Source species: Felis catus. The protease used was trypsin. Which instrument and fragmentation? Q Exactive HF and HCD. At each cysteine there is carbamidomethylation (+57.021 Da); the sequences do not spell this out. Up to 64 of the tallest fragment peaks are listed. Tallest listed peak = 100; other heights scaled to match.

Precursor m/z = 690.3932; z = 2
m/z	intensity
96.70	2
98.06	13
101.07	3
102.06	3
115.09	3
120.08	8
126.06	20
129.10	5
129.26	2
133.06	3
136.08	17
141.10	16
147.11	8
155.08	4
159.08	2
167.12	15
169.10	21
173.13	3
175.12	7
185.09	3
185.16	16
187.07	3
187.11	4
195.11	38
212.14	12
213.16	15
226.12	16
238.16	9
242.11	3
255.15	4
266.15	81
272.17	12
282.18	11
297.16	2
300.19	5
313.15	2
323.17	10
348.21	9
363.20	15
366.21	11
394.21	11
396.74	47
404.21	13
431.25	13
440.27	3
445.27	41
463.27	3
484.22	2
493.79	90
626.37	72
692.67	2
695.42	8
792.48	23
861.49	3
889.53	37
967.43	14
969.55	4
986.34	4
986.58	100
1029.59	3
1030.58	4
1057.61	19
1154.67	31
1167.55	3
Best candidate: GAPPAPPPPAAALPR
Match probability: 99%
Elemental formula: C64H102N18O16
Matched intensity: 76%
Cleavages seen: 9 of 14
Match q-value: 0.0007
Measured neutral mass: 1378.772 Da
Order not fixed by the main ion series: G1-A2, P9-L13
Marked peaks:
y10 986.58
y10²⁺ 493.79
internal APP 266.15
y13²⁺ 626.37
y8²⁺ 396.74
y9²⁺ 445.27
internal PP 195.11
y9 889.53
y12 1154.67
y8 792.48
internal AP 169.10
y11 1057.61
b3 226.12
internal AP-CO 141.10
internal PP-CO 167.12
internal PPAP 363.20
y2 272.17
a5 366.21
b5 394.21
internal ALP 282.18
b4 323.17
y7²⁺ 348.21
y7 695.42
y1 175.12
y2-NH3 255.15
y10-NH3 969.55
a2 101.07